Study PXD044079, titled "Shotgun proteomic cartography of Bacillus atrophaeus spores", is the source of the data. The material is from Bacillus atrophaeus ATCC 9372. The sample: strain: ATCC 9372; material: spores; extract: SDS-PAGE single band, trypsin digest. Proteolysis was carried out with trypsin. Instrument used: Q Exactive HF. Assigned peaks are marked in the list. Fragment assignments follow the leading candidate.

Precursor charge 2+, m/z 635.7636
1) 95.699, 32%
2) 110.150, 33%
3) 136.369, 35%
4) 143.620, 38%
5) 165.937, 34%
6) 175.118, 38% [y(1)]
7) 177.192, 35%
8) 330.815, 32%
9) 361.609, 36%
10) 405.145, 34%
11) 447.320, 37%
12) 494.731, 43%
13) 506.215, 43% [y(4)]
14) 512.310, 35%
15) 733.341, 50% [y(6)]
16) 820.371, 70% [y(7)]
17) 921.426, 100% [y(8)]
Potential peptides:
- SDM[Oxidation]TSNLDESR (confidence 99%)
Mods: oxidation on M3 | Formula: C47H79N15O24S | Theoretical neutral mass: 1269.5143 Da | Intensity explained: 41% | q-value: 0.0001 | Species: Bacillus atrophaeus | Residues the ladder does not order: S1-M3, N6-L7, D8-S10